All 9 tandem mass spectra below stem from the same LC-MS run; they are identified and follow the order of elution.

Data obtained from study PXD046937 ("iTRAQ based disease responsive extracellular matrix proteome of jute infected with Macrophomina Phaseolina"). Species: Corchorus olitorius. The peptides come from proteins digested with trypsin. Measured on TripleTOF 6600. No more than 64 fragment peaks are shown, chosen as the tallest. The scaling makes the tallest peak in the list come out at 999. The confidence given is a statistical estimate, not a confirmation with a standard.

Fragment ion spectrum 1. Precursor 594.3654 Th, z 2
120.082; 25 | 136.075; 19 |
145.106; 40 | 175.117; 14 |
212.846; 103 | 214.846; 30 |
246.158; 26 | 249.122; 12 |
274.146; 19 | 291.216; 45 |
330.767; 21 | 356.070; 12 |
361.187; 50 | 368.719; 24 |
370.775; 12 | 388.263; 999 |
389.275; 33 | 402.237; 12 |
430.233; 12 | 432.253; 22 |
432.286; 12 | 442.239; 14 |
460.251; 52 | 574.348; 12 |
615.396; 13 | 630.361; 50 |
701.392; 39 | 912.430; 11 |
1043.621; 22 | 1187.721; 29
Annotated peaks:
m/z 246.158: a1
m/z 291.216: y1
m/z 361.187: b2
m/z 388.263: y2
m/z 432.253: a3
m/z 442.239: b3-H2O
m/z 460.251: b3
m/z 615.396: y5
m/z 630.361: b5
m/z 701.392: b6
m/z 1187.721: prec
Peptide matches:
- (+144.10)-ESVIGAVPK(+144.10) | 0.99
Mods: an iTRAQ 4-plex tag on the N-terminus and an iTRAQ 4-plex tag on K9
Molecular formula: C48[13C]6H94N12[15N]2O15
Mass error: -0.2 ppm
Intensity explained: 75%
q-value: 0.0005
Species: Corchorus olitorius
Order not fixed by the main ion series: E1-S2

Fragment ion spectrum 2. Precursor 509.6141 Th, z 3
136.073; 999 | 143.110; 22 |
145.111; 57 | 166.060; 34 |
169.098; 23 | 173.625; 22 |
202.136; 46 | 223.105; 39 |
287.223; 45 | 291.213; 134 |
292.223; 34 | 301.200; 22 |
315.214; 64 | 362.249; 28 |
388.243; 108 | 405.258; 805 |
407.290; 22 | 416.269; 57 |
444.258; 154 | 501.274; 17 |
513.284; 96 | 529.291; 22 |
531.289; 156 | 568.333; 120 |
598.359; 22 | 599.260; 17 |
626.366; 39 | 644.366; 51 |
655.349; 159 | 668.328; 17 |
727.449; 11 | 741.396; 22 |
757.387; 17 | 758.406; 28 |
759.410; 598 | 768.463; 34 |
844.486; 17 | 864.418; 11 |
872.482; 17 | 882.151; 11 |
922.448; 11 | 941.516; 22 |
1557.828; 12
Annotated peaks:
m/z 136.073: imm. Y
m/z 145.111: intact tag
m/z 287.223: a2
m/z 291.213: y1
m/z 315.214: b2
m/z 405.258: y2
m/z 416.269: a3
m/z 444.258: b3
m/z 513.284: b4-H2O
m/z 531.289: b4
m/z 626.366: b5-H2O
m/z 644.366: b5
m/z 655.349: y4
m/z 741.396: b6-H2O
m/z 759.410: b6
m/z 844.486: a7
m/z 872.482: b7
m/z 941.516: b8-H2O
Peptide matches:
- (+144.10)-GIESLDLSYNK(+144.10) | 0.99
Mods: an iTRAQ 4-plex tag on the N-terminus and an iTRAQ 4-plex tag on K11
Molecular formula: C62[13C]6H111N15[15N]2O22
Mass error: -1.8 ppm
Intensity explained: 82%
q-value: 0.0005
Species: Corchorus olitorius
Order not fixed by the main ion series: G1-I2, S8-Y9

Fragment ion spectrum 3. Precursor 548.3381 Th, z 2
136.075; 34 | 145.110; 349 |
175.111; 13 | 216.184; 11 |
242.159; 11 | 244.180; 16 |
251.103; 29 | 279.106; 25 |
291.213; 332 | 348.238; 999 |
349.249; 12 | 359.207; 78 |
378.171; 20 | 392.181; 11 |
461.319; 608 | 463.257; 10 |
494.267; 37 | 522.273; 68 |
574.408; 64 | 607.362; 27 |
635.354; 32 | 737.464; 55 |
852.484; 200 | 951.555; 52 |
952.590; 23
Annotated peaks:
m/z 136.075: imm. Y
m/z 145.110: intact tag
m/z 216.184: a1
m/z 244.180: b1
m/z 291.213: y1
m/z 348.238: y2
m/z 359.207: b2
m/z 392.181: internal-DYL
m/z 461.319: y3
m/z 494.267: a3
m/z 522.273: b3
m/z 574.408: y4
m/z 607.362: a4
m/z 635.354: b4
m/z 737.464: y5
m/z 852.484: y6
Peptide matches:
- (+144.10)-VDYLLGK(+144.10) | 0.99
Mods: an iTRAQ 4-plex tag on the N-terminus and an iTRAQ 4-plex tag on K7
Molecular formula: C46[13C]6H86N10[15N]2O13
Mass error: +3.4 ppm
Intensity explained: 94%
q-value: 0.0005
Order not fixed by the main ion series: none

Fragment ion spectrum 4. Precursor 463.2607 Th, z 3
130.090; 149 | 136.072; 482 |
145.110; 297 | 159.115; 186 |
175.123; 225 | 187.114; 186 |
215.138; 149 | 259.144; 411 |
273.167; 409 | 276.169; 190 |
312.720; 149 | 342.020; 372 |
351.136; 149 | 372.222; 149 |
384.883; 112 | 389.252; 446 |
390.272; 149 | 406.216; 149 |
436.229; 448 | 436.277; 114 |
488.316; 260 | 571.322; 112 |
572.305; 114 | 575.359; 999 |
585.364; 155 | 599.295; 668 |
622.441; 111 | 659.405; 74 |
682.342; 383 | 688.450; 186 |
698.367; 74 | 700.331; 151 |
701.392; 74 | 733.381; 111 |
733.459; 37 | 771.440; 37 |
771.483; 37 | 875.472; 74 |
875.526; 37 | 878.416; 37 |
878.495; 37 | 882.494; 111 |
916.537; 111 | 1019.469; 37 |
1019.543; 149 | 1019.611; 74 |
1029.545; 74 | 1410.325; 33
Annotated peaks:
m/z 145.110: intact tag
m/z 215.138: internal-TL
m/z 259.144: y2-NH3
m/z 273.167: b1
m/z 276.169: y2
m/z 372.222: y3-NH3
m/z 389.252: y3
m/z 436.229: b2
m/z 488.316: y4
m/z 575.359: y5
m/z 599.295: b3
m/z 682.342: b4-H2O
m/z 700.331: b4
m/z 771.483: y7-H2O
Peptide matches:
- (+144.10)-QYYTLSVLTR | 0.99
Mods: an iTRAQ 4-plex tag on the N-terminus
Molecular formula: C61[13C]3H102N15[15N]O18
Mass error: -1.9 ppm
Intensity explained: 54%
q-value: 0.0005
Species: Corchorus olitorius
Order not fixed by the main ion series: T9-R10

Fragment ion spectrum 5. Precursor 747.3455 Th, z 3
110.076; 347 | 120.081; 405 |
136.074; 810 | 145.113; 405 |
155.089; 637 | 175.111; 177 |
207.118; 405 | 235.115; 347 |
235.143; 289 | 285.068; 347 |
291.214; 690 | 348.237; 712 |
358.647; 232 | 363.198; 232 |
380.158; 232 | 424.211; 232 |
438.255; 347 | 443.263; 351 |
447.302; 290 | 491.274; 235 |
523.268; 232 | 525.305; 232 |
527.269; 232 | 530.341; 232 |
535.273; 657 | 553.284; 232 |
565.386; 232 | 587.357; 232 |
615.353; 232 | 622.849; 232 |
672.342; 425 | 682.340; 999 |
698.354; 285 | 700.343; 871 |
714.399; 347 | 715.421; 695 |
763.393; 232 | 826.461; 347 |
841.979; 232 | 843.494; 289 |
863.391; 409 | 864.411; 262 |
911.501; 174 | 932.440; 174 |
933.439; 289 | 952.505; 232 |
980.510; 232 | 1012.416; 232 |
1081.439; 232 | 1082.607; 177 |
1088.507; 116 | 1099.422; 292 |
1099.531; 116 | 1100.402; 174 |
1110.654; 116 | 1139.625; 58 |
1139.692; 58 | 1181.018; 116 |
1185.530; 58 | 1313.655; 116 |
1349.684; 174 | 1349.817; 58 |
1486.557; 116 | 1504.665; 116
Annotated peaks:
m/z 120.081: imm. F
m/z 136.074: imm. Y
m/z 291.214: y1
m/z 348.237: y2
m/z 438.255: a3
m/z 447.302: y3
m/z 530.341: y4-CH4SO
m/z 535.273: b4-H2O
m/z 553.284: b4
m/z 682.340: b5-H2O
m/z 700.343: b5
m/z 715.421: y7-CH4SO
m/z 863.391: b6
m/z 1012.416: b7
m/z 1081.439: b8-H2O
m/z 1099.422: b8
Peptide matches:
- (+144.10)-GTYSFYC(+45.99)SPHQGAGM(+15.99)VGK(+144.10) | 0.90
Mods: an iTRAQ 4-plex tag on the N-terminus, methylthio (MMTS) blocking on C7, oxidation on M15 and an iTRAQ 4-plex tag on K18
Molecular formula: C92[13C]6H146N24[15N]2O28S3
Mass error: +1.9 ppm
Intensity explained: 42%
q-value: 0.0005
Species: Corchorus olitorius
Order not fixed by the main ion series: G1-S4, P9-M15

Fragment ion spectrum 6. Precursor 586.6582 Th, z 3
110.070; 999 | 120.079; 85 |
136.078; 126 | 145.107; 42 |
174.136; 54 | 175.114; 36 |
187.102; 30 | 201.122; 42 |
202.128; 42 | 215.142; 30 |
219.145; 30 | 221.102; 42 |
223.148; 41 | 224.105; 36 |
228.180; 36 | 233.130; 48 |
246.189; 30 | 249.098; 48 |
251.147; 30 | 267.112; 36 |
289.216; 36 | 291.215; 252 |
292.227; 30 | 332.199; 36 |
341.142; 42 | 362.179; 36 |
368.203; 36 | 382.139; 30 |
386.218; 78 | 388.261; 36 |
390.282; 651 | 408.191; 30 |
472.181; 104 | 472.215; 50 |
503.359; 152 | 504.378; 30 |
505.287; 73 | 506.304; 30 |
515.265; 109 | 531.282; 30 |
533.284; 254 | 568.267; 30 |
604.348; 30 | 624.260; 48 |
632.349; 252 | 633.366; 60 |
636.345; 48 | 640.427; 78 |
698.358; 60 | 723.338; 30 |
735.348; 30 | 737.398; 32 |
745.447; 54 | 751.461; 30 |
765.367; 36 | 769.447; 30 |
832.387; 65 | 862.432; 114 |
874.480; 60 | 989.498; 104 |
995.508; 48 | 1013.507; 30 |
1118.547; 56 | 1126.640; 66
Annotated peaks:
m/z 110.070: imm. H
m/z 120.079: imm. F
m/z 174.136: a1
m/z 202.128: b1
m/z 291.215: y1
m/z 368.203: b3-H2O
m/z 382.139: internal-DEH
m/z 386.218: b3
m/z 390.282: y2
m/z 503.359: y3
m/z 505.287: a4
m/z 515.265: b4-H2O
m/z 533.284: b4
m/z 604.348: y9-H2O++
m/z 632.349: b5
m/z 640.427: y4
m/z 745.447: b6
m/z 751.461: y5-H2O
m/z 874.480: b7
m/z 989.498: b8
m/z 1118.547: b9
m/z 1126.640: y8
Peptide matches:
- (+144.10)-GPSFVIEDEHLVK(+144.10) | 0.99
Mods: an iTRAQ 4-plex tag on the N-terminus and an iTRAQ 4-plex tag on K13
Molecular formula: C75[13C]6H128N18[15N]2O23
Mass error: -4.3 ppm
Intensity explained: 66%
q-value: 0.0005
Species: Corchorus olitorius
Order not fixed by the main ion series: P2-S3

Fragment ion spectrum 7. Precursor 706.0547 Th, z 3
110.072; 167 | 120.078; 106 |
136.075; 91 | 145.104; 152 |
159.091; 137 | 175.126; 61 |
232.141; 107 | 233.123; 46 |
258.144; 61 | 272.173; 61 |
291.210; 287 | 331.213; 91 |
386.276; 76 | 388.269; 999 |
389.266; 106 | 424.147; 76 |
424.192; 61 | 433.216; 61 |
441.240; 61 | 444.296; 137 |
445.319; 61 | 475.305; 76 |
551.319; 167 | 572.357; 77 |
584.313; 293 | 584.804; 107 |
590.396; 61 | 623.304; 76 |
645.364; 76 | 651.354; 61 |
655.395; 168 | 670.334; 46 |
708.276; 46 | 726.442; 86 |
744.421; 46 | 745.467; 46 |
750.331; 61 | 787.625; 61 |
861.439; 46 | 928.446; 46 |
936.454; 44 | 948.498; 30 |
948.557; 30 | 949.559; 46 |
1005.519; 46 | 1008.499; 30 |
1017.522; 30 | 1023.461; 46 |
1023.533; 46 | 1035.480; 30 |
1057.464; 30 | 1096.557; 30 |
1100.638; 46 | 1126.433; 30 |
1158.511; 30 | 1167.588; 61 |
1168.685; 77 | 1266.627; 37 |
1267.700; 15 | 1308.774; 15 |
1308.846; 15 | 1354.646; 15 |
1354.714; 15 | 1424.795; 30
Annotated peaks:
m/z 110.072: imm. H
m/z 136.075: imm. Y
m/z 159.091: imm. W
m/z 232.141: b1
m/z 291.210: y1
m/z 331.213: b2
m/z 388.269: y2
m/z 444.296: b3
m/z 572.357: b4
m/z 655.395: b5-H2O
m/z 949.559: y6
m/z 1167.588: b10
m/z 1354.714: y10-H2O
Peptide matches:
- (+144.10)-SVLQTAHGNDVWIYPK(+144.10) | 0.90
Mods: an iTRAQ 4-plex tag on the N-terminus and an iTRAQ 4-plex tag on K16
Molecular formula: C92[13C]6H150N24[15N]2O26
Mass error: +3.1 ppm
Intensity explained: 44%
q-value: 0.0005
Species: Corchorus olitorius
Order not fixed by the main ion series: T5-D10, V11-Y14

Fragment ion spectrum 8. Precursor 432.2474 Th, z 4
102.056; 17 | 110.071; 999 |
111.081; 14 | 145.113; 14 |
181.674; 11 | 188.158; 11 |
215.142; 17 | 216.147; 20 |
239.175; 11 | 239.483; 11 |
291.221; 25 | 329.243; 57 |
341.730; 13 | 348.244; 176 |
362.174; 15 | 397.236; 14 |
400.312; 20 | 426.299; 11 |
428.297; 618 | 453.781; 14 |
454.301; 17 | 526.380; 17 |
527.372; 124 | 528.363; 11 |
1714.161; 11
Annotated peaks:
m/z 102.056: imm. E
m/z 110.071: imm. H
m/z 216.147: b1
m/z 397.236: b6++
m/z 428.297: b3
m/z 453.781: b7++
m/z 527.372: b4
Peptide matches:
- (+144.10)-ALVVHELEDDLGK(+144.10) | 0.90
Mods: an iTRAQ 4-plex tag on the N-terminus and an iTRAQ 4-plex tag on K13
Molecular formula: C71[13C]6H128N18[15N]2O24
Mass error: +3.0 ppm
Intensity explained: 80%
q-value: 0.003
Species: Corchorus olitorius
Order not fixed by the main ion series: L2-V3, H5-E6, E8-K13

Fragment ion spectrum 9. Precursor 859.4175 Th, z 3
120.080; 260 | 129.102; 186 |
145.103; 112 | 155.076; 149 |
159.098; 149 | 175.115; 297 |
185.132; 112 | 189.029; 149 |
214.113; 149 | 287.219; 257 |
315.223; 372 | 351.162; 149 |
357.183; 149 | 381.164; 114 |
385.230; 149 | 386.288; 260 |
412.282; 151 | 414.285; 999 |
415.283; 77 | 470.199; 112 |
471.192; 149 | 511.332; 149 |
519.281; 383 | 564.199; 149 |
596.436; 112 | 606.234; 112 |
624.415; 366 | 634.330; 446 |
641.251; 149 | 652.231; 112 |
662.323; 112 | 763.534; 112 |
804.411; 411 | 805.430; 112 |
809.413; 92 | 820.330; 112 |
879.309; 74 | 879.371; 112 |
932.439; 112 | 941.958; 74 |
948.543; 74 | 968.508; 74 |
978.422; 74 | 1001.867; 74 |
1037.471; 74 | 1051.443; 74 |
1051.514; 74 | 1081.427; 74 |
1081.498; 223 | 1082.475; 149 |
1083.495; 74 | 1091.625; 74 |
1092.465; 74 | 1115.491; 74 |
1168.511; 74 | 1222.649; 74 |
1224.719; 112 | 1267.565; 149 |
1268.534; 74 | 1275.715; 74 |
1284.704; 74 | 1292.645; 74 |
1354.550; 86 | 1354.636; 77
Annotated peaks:
m/z 175.115: y1
m/z 287.219: a2
m/z 386.288: a3
m/z 414.285: b3
m/z 470.199: internal-PGSNN
m/z 511.332: b4
m/z 519.281: y5
m/z 624.415: b5
m/z 804.411: y8
m/z 1081.498: y10
m/z 1222.649: b11
m/z 1267.565: y11
m/z 1292.645: b12-NH3
Peptide matches:
- (+144.10)-GLVPLPGSNNESWC(+45.99)QGLDGLSSR | 0.90
Mods: an iTRAQ 4-plex tag on the N-terminus and methylthio (MMTS) blocking on C14
Molecular formula: C106[13C]3H174N31[15N]O36S2
Mass error: +1.0 ppm
Intensity explained: 38%
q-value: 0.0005
Species: Corchorus olitorius
Order not fixed by the main ion series: G1-V3, P6-E11, C14-Q15, G16-D18, G19-S22